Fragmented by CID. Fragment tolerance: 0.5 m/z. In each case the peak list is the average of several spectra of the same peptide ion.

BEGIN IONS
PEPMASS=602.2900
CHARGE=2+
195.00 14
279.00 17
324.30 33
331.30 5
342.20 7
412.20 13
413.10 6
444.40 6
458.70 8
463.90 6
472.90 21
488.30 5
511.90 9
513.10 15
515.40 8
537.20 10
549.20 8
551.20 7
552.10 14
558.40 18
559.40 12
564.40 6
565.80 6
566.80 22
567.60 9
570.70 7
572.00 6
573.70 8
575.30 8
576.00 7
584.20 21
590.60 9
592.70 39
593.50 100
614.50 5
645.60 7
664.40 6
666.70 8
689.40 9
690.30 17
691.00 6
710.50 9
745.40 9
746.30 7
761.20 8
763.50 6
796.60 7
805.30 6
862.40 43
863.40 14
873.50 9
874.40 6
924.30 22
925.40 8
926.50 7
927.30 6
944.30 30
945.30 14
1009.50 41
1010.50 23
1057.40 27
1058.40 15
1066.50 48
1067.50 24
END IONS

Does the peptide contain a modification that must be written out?
Yes, the peptide carries carbamidomethylation on C5.

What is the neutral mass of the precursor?
M = (m/z − 1.00728) × 2 = 1202.565 Da.

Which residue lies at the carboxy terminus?
Lysine, K.

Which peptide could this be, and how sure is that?
#1 HGFGC(cam)WQAIK: 0.99

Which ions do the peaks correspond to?
mz,ion
195.00,b2
331.30,y3
342.20,b3
472.90,b8++
593.50,precursor-H2O++
745.40,b6
805.30,y6
862.40,y7
863.40,y7 isotope
944.30,b8
945.30,b8 isotope
1009.50,y8
1010.50,y8 isotope
1057.40,b9
1058.40,b9 isotope
1066.50,y9
1067.50,y9 isotope